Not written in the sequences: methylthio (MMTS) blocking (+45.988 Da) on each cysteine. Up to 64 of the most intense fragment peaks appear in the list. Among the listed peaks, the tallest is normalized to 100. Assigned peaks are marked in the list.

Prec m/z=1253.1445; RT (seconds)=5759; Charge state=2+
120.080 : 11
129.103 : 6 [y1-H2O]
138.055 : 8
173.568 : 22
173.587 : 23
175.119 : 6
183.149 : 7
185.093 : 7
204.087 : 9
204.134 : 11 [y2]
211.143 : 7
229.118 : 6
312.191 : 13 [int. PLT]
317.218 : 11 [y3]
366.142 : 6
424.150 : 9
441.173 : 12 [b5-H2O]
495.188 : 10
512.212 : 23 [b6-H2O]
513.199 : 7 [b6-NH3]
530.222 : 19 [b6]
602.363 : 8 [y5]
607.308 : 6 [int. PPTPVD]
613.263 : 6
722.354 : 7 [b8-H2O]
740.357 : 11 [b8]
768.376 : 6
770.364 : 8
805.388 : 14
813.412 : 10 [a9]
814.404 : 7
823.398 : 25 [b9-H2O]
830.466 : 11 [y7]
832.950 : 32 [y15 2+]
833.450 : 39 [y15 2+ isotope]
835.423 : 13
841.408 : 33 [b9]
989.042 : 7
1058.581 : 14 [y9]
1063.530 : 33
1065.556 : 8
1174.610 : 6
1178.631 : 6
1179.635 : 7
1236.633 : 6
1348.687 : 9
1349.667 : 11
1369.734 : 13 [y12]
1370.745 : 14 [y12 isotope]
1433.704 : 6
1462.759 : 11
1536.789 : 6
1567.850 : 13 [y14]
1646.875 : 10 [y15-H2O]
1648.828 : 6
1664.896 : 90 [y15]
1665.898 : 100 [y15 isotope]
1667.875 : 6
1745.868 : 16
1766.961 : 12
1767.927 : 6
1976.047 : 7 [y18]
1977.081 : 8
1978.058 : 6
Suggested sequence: TGQGDAPLTPPTPVDLDLDWVLGK [90%]
Molecular formula: C113H177N27O37; Calculated monoisotopic mass: 2504.2799 Da; Bond coverage: 10 of 23; Species: Mus musculus; Measured neutral mass: 2504.274 Da

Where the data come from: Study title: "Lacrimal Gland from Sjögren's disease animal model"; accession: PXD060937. Sample source (organism): Mus musculus. Sample conditions: material: lacrimal gland; strain: BALB/c; health: healthy control; time: 38 weeks of age; extract: urea lysate, S-Trap tryptic digest. The enzyme used for digestion was trypsin. The peptide ions were fragmented by HCD; the mass spectrometer was Orbitrap Fusion ETD.